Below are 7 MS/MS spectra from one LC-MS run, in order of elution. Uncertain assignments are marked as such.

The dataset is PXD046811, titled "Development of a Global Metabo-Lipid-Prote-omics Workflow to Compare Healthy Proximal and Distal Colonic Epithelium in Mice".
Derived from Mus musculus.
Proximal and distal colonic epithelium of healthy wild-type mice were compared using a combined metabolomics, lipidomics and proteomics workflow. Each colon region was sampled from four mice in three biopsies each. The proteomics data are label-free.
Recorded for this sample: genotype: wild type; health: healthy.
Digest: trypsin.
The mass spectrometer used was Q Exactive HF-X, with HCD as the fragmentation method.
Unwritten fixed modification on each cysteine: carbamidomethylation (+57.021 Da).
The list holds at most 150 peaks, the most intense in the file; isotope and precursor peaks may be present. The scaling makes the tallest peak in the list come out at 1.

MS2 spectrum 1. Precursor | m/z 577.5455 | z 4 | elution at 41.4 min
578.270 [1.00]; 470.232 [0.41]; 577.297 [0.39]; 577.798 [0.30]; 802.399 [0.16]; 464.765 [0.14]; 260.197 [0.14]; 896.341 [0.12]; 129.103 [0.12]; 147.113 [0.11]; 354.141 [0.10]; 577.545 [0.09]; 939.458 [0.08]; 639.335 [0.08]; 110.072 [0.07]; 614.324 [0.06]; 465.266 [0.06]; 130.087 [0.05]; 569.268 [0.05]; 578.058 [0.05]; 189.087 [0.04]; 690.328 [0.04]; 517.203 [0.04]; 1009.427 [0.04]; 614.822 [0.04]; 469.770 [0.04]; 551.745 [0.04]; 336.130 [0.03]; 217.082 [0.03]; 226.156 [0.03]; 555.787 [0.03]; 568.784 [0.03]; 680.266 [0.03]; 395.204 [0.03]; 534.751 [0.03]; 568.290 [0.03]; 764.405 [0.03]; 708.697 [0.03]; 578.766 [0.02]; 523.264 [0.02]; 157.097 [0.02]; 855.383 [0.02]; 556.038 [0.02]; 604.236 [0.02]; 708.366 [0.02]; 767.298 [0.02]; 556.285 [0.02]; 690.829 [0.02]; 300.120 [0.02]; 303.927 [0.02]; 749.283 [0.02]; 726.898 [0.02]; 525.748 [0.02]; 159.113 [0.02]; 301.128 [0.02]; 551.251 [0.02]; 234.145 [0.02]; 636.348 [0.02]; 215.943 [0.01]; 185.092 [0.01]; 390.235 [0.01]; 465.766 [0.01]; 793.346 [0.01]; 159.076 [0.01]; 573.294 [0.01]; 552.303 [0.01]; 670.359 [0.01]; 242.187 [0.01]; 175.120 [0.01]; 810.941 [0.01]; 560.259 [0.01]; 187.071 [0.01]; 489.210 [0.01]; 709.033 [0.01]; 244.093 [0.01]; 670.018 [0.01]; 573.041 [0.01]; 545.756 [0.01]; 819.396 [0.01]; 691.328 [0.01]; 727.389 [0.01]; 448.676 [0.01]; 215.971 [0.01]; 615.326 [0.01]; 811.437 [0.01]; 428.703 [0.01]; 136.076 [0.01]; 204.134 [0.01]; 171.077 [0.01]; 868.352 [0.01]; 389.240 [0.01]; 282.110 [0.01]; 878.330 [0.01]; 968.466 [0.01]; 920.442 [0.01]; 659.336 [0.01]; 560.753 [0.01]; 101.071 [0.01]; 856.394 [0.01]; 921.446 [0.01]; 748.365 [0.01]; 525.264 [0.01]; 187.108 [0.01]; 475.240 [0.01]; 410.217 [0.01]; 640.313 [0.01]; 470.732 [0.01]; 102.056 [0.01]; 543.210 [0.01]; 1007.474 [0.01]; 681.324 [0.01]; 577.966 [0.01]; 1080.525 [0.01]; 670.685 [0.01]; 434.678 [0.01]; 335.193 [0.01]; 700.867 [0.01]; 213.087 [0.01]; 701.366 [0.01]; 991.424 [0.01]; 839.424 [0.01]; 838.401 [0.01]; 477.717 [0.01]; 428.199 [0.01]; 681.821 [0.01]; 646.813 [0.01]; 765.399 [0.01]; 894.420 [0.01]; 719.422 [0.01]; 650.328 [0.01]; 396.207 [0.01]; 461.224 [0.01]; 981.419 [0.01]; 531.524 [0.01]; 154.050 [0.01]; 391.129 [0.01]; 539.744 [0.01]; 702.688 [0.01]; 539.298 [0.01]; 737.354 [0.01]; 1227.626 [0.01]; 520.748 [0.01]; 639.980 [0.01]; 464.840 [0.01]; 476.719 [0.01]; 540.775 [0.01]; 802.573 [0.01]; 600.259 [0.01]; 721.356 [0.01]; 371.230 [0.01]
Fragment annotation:
| m/z | ion |
|---|---|
| 147.113 | y1 +K |
| 204.134 | y2 +G |
| 390.235 | y4 +VS |
| 659.336 | y7 +PGD |
| 464.765 | y9 2+ +LR |
| 1227.626 | y12 +PSD |
| 614.324 | y12 2+ |
| 726.898 | y14 2+ +PK |
| 810.941 | y16 2+ +PA |
| 670.018 | y20 3+ |
| 708.366 | y21 3+ +D |
| 531.524 | y21 4+ |
| 555.787 | y22 4+ +P |
| 185.092 | b2 +SP |
| 300.120 | b3 +D |
| 600.259 | b6 +GN[Deamidated]K |
| 855.383 | b9 +SPA |
| 428.199 | b9 2+ |
| 476.719 | b10 2+ +P |
| 1080.525 | b11 +K |
| 540.775 | b11 2+ |
| 690.328 | b14 2+ +PSD |
| 639.980 | b19 3+ |
| 129.103 | y1-H2O |
| 130.087 | y1-NH3 |
| 187.108 | y2-NH3 |
| 282.110 | b3-H2O |
| 681.324 | b14-H2O 2+ |
| 157.097 | a2 |
| 573.041 | precursor-H2O 4+ |
| 573.294 | precursor-NH3 4+ |
| 577.545 | precursor 4+ |
| 525.264 | internal-PKPSD |
| 465.266 | y9 2+ iso1 |
| 465.766 | y9 2+ iso2 |
| 556.038 | y22 4+ iso1 |
| 556.285 | y22 4+ iso2 |
| 614.822 | y12 2+ iso1 |
| 615.326 | y12 2+ iso2 |
| 640.313 | b19 3+ iso1 |
| 670.359 | y20 3+ iso1 |
| 681.821 | b14-H2O 2+ iso1 |
| 690.829 | b14 2+ iso1 |
| 691.328 | b14 2+ iso2 |
| 708.697 | y21 3+ iso1 |
| 709.033 | y21 3+ iso2 |
| 811.437 | y16 2+ iso1 |
Best hit: SPDGN[Deamidated]KSPAPKPSDLRPGDVSGK (85%); else none of these (15%)
Modified residues: deamidation on N5 | Elemental formula: C97H159N29O36 | Calculated monoisotopic mass: 2306.1503 Da | Order not shown by the fragments: G4-K6, P8-A9, P12-D14, L15-R16, P17-D19, V20-S21

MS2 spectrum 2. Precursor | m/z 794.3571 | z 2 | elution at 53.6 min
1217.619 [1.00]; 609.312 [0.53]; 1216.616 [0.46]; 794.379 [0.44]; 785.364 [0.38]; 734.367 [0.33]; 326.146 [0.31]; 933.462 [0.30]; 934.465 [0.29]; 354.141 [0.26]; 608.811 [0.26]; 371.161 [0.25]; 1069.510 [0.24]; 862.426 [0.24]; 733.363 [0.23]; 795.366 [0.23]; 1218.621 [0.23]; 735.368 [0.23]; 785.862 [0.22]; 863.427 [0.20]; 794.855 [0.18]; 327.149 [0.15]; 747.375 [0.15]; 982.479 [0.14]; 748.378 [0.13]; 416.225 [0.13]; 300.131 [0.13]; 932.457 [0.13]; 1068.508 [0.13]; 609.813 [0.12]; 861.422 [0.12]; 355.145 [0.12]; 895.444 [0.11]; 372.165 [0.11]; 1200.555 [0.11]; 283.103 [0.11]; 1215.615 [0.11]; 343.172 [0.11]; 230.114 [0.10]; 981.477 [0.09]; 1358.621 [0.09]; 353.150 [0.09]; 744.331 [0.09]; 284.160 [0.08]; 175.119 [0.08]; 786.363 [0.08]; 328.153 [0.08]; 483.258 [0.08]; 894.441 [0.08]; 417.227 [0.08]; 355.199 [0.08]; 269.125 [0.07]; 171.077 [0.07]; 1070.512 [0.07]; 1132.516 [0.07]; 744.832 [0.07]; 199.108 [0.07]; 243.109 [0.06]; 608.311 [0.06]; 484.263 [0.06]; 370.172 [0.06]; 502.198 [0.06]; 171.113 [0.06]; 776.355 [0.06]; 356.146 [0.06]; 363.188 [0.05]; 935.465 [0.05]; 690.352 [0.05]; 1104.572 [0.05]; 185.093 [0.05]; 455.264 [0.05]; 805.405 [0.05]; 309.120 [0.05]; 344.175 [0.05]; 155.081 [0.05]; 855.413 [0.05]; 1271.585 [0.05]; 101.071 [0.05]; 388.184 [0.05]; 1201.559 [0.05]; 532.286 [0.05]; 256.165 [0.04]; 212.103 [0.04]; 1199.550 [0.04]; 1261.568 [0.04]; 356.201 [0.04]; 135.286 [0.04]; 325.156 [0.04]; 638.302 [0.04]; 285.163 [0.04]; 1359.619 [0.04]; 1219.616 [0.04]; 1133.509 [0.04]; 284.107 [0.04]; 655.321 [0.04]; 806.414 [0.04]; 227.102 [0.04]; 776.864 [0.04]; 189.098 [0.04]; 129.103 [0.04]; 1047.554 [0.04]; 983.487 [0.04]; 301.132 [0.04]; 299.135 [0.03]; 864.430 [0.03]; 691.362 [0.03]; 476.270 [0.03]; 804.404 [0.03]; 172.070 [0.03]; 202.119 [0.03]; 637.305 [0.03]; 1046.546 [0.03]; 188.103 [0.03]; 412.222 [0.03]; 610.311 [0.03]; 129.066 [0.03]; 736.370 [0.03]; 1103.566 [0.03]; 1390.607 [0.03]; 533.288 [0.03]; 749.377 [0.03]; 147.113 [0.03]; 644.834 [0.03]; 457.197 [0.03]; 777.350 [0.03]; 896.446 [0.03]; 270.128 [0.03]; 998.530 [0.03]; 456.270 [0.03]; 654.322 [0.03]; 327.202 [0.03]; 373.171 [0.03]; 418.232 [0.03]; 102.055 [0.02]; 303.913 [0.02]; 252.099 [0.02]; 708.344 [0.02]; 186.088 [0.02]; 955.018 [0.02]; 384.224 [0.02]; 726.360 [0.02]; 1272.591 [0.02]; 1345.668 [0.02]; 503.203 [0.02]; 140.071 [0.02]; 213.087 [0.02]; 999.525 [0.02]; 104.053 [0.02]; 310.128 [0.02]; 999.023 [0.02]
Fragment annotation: -
Best hit: not identified

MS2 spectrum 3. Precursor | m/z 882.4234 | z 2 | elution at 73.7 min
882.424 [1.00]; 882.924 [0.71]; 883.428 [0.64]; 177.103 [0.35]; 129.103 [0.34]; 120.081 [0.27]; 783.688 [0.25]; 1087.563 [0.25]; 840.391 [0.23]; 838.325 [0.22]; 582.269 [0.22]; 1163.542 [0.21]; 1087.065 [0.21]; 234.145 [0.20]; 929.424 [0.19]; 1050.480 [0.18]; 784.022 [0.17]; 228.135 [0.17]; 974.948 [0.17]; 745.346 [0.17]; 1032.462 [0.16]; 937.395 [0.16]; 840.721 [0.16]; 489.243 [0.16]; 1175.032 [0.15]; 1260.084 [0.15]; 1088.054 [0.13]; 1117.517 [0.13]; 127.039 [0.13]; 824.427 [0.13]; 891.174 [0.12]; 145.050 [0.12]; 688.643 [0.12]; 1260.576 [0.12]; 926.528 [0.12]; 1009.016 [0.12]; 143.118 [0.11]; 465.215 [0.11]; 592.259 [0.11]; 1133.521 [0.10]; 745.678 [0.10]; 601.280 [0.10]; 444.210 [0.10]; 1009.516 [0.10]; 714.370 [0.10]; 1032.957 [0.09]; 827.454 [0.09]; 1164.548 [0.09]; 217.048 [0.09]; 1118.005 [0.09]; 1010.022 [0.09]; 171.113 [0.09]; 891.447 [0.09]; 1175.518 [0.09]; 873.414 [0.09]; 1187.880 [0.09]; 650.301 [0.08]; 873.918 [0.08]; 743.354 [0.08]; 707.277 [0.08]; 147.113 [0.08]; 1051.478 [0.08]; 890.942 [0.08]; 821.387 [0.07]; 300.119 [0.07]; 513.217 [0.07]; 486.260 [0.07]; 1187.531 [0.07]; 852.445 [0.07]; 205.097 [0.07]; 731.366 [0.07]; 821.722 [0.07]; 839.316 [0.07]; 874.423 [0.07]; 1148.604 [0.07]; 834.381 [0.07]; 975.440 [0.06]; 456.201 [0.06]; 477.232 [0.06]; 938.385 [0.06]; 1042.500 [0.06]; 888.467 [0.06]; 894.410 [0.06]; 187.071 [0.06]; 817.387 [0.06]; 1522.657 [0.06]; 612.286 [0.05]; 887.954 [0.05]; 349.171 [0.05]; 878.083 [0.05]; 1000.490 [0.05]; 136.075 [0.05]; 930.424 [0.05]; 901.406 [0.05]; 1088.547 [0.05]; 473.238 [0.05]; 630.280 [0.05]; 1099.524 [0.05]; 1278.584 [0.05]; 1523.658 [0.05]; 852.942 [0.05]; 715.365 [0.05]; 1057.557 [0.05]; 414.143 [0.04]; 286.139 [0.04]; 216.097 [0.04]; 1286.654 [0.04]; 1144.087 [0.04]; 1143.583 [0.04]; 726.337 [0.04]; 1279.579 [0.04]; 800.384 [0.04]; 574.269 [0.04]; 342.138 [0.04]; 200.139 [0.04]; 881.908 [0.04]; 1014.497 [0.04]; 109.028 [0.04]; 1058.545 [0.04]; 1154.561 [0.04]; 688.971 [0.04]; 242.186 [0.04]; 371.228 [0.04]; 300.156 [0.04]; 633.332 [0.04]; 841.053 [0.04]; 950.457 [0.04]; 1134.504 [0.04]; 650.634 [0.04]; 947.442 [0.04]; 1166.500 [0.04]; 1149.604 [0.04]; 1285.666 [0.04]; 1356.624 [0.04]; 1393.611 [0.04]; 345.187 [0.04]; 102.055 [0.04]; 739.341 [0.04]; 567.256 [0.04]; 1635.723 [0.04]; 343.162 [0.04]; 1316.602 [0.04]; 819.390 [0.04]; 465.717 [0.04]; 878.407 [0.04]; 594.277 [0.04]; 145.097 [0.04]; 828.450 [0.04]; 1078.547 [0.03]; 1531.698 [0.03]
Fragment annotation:
| m/z | ion |
|---|---|
| 147.113 | y1 +K |
| 234.145 | y2 +S |
| 349.171 | y3 +N[Deamidated] |
| 477.232 | y4 +Q |
| 592.259 | y5 +D |
| 707.277 | y6 +D |
| 838.325 | y7 +M |
| 937.395 | y8 +V |
| 1050.480 | y9 +L |
| 1163.542 | y10 +I |
| 1278.584 | y11 +D |
| 1393.611 | y12 +D |
| 1522.657 | y13 +E |
| 1635.723 | y14 +L |
| 242.186 | b2 +KL |
| 371.228 | b3 +E |
| 486.260 | b4 +D |
| 601.280 | b5 +D |
| 714.370 | b6 +I |
| 827.454 | b7 +L |
| 926.528 | b8 +V |
| 1057.557 | b9 +M |
| 129.103 | y1-H2O |
| 1032.462 | y9-H2O |
| 1154.561 | b10-H2O |
| 873.414 | precursor-H2O 2+ |
| 882.424 | precursor 2+ |
| 102.055 | imm. E |
| 873.918 | precursor-H2O 2+ iso1 |
| 874.423 | precursor-H2O 2+ iso2 |
| 882.924 | precursor 2+ iso1 |
| 883.428 | precursor 2+ iso2 |
| 1051.478 | y9 iso1 |
| 1164.548 | y10 iso1 |
| 1279.579 | y11 iso1 |
| 1523.658 | y13 iso1 |
Best hit: KLEDDILVMDDQN[Deamidated]SK (95%)
Modified residues: deamidation on N13 | Elemental formula: C73H122N18O30S | Calculated monoisotopic mass: 1762.8295 Da | Order not shown by the fragments: none

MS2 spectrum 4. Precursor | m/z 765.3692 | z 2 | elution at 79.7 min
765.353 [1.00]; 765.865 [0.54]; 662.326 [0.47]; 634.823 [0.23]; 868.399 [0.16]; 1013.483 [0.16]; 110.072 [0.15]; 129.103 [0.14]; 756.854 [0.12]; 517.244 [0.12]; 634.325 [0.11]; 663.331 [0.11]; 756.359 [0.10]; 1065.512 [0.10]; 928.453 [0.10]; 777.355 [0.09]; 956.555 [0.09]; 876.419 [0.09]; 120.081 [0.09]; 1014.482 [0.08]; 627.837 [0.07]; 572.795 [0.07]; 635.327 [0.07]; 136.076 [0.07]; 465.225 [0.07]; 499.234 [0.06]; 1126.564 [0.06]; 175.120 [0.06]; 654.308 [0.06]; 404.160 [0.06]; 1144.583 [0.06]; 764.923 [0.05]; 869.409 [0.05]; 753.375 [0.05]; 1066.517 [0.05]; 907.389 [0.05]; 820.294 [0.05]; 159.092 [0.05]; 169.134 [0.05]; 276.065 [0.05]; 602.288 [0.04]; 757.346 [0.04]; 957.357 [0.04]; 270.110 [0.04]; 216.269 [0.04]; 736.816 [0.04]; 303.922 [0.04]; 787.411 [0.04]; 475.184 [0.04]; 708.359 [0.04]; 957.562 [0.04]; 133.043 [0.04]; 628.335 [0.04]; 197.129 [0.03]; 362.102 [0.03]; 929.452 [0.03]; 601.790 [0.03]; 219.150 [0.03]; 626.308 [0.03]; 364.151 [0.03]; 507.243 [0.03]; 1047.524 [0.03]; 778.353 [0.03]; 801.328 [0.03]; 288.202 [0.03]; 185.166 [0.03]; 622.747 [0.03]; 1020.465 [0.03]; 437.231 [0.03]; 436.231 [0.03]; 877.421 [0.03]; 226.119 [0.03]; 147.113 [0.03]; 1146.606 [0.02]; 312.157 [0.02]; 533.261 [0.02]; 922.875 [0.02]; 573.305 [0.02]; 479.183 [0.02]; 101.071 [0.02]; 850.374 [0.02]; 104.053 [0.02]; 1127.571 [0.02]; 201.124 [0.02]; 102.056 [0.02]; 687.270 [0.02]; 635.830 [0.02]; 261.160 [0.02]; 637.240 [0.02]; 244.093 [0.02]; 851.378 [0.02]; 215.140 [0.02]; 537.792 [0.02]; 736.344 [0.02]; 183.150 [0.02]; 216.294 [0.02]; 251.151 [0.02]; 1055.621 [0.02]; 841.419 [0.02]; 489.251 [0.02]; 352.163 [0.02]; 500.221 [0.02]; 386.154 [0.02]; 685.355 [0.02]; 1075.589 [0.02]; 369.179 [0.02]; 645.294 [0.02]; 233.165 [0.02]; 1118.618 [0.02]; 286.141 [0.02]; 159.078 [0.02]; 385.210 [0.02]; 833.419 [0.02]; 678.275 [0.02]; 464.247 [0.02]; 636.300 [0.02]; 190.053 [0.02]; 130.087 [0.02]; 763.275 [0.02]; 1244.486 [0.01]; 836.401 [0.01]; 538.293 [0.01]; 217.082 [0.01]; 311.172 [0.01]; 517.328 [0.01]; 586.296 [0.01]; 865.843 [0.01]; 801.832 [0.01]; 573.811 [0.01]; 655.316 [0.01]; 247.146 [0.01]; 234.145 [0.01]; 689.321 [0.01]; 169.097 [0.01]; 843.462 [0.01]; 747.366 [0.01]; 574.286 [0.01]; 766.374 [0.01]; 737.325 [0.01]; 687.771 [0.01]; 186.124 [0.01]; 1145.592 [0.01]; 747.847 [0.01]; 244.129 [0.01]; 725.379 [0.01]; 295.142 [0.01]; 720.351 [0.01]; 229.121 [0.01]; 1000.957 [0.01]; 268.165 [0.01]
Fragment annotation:
| m/z | ion |
|---|---|
| 175.120 | y1 +R |
| 288.202 | y2 +L |
| 841.419 | y6 |
| 928.453 | y7 +S |
| 1065.512 | y8 +H |
| 533.261 | y8 2+ |
| 601.790 | y9 2+ +H |
| 465.225 | b3 +[Formyl]-IWH |
| 602.288 | b4 +H |
| 689.321 | b5 +S |
| 500.221 | b7 2+ +FY |
| 437.231 | a3 |
| 574.286 | a4 |
| 756.359 | precursor-H2O 2+ |
| 756.854 | precursor-NH3 2+ |
| 102.056 | imm. E |
| 110.072 | imm. H |
| 120.081 | imm. F |
| 136.076 | imm. Y |
| 159.092 | imm. W |
| 929.452 | y7 iso1 |
| 1066.517 | y8 iso1 |
Best hit: [Formyl]-IWHHSFYNELR (65%); else none of these (35%)

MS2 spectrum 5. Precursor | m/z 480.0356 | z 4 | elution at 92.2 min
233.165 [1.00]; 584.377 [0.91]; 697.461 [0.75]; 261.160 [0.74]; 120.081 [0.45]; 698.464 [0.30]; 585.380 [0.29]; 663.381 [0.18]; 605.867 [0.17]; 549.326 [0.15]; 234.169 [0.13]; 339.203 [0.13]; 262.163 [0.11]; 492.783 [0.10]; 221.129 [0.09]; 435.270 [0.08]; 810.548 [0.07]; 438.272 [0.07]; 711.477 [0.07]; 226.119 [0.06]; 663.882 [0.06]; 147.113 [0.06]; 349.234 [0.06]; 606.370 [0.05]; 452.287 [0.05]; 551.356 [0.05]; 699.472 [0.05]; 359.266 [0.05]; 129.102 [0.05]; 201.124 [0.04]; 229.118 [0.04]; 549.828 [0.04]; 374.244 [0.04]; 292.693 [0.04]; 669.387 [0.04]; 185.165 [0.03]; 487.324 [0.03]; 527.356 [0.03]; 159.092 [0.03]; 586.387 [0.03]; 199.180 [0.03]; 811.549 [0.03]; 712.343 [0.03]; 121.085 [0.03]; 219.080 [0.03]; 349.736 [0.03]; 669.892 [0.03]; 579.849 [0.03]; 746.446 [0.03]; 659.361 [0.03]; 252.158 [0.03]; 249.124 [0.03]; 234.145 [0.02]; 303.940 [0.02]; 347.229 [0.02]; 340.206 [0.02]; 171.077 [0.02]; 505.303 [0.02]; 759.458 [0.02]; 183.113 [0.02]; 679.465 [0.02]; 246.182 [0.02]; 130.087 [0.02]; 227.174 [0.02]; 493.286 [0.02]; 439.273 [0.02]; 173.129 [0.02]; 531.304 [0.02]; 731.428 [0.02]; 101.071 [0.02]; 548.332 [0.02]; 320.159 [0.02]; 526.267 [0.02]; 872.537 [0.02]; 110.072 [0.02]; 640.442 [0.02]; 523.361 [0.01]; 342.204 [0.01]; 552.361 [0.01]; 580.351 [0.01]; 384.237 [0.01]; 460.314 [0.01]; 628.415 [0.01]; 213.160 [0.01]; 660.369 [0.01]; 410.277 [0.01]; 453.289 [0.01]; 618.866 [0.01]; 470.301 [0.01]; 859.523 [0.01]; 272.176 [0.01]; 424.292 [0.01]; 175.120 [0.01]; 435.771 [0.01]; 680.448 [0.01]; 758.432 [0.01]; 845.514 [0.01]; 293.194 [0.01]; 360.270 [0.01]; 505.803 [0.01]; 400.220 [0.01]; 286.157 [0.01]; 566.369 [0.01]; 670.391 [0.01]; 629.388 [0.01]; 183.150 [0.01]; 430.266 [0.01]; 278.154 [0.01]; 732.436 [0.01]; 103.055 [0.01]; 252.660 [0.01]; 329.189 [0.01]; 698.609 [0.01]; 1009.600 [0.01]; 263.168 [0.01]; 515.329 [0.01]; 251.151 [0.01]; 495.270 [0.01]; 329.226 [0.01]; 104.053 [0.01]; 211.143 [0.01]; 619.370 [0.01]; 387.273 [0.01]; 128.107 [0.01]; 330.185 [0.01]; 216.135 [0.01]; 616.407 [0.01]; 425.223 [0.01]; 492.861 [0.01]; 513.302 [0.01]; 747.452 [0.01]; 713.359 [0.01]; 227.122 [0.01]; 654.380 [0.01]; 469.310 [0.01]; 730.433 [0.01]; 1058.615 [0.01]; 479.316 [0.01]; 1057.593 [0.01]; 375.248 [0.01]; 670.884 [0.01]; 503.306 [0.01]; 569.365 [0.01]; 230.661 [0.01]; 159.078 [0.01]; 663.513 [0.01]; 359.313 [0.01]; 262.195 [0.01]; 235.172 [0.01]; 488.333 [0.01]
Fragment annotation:
| m/z | ion |
|---|---|
| 147.113 | y1 +K |
| 234.145 | y2 +S |
| 347.229 | y3 +L |
| 460.314 | y4 +I |
| 230.661 | y4 2+ |
| 616.407 | y6 +GV |
| 731.428 | y7 +N[Deamidated] |
| 859.523 | y8 +K |
| 430.266 | y8 2+ |
| 579.849 | y10 2+ +WL |
| 629.388 | y11 2+ +V |
| 384.237 | b4 |
| 531.304 | b5 +F |
| 659.361 | b6 +Q |
| 330.185 | b6 2+ |
| 758.432 | b7 +V |
| 1057.593 | b9 +WL |
| 129.102 | y1-H2O |
| 130.087 | y1-NH3 |
| 216.135 | y2-H2O |
| 503.306 | a5 |
| 730.433 | a7 |
| 101.071 | imm. Q |
| 120.081 | imm. F |
| 159.092 | imm. W |
| 121.085 | imm. F iso1 |
| 580.351 | y10 2+ iso1 |
| 660.369 | b6 iso1 |
| 732.436 | y7 iso1 |
Best hit: GRLGFQVWLKN[Deamidated]GVILSK via the M+1 peak (80%); else none of these (20%)

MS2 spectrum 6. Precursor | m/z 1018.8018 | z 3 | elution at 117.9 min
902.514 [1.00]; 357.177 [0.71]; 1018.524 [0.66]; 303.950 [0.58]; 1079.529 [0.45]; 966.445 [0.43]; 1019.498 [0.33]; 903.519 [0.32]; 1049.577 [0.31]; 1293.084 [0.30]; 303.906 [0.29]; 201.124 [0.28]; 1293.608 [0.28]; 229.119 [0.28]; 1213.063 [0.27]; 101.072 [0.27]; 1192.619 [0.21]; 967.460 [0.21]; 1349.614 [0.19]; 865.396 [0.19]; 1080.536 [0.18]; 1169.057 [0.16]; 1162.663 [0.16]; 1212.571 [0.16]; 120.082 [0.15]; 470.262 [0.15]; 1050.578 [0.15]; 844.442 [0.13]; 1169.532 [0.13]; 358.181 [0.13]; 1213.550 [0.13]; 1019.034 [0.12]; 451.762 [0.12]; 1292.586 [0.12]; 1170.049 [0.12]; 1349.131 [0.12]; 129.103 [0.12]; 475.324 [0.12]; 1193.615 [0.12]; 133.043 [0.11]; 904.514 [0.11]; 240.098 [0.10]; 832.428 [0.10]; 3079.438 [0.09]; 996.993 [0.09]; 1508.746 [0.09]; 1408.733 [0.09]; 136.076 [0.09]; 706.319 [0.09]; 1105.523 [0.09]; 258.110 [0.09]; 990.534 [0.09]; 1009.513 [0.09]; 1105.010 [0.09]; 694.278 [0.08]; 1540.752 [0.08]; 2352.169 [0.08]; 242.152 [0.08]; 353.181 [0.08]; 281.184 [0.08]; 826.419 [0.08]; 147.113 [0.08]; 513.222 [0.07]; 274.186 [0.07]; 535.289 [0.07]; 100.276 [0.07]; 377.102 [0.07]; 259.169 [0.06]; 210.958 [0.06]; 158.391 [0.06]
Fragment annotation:
| m/z | ion |
|---|---|
| 147.113 | y1 +K |
| 475.324 | y4 +SLK |
| 902.514 | y8 |
| 451.762 | y8 2+ |
| 1049.577 | y9 +F |
| 1162.663 | y10 +L |
| 1408.733 | y12 +DM |
| 1105.010 | y18 2+ |
| 1169.057 | y20 2+ +GA |
| 1212.571 | y21 2+ +S |
| 1292.586 | y22 2+ +C |
| 1349.131 | y23 2+ +L |
| 229.119 | b2 +VE |
| 357.177 | b3 +Q |
| 470.262 | b4 +L |
| 129.103 | y1-H2O |
| 201.124 | a2 |
| 240.098 | internal-EQ-H2O |
| 242.152 | internal-QL |
| 258.110 | internal-EQ |
| 101.072 | imm. Q |
| 120.082 | imm. F |
| 133.043 | imm. C(cam) |
| 136.076 | imm. Y |
| 358.181 | b3 iso1 |
| 903.519 | y8 iso1 |
| 904.514 | y8 iso2 |
| 1050.578 | y9 iso1 |
| 1213.063 | y21 2+ iso1 |
| 1293.084 | y22 2+ iso1 |
Best hit: VEQLCSGAAYCQFMDMLFPGCISLKK via the M+1 peak (65%); else VEQLCSGAAYCQ[Deamidated]FMDMLFPGCISLKK (15%); else none of these (20%)
The extra dalton could be deamidation or an isotope peak.

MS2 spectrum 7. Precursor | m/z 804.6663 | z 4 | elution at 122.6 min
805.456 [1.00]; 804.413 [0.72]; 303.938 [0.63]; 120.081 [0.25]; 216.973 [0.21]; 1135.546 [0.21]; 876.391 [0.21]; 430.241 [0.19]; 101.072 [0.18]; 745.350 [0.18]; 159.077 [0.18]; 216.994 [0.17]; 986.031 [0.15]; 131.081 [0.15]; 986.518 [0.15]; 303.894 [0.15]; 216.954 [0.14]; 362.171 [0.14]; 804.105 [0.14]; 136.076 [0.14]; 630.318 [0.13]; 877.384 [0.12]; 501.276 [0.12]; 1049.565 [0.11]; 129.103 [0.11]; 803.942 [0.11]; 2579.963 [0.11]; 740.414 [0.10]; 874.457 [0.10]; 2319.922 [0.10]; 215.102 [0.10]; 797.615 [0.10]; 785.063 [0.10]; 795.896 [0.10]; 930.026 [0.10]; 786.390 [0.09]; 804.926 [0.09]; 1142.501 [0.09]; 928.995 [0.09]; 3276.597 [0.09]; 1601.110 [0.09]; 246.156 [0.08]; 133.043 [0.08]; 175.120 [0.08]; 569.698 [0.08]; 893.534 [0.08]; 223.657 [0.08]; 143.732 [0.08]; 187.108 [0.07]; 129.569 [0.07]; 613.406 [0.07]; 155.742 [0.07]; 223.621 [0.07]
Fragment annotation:
| m/z | ion |
|---|---|
| 175.120 | y1 +R |
| 246.156 | y2 +A |
| 430.241 | y4 +PS |
| 501.276 | y5 +A |
| 630.318 | y6 +E |
| 745.350 | y7 +D |
| 876.391 | y8 +M |
| 928.995 | b17 2+ |
| 1049.565 | b19 2+ +LQ |
| 795.896 | y14-H2O 2+ |
| 804.413 | precursor 4+ |
| 101.072 | imm. Q |
| 136.076 | imm. Y |
Best hit: ISSLHLELSKLDQAASYLQQLMDEAPSAR via the M+1 peak (85%); else none of these (15%)
Modified residues: none | Elemental formula: C139H228N38O47S | Calculated monoisotopic mass: 3213.6340 Da | Order not shown by the fragments: I1-Y17, L18-Q19, Q20-L21, P26-S27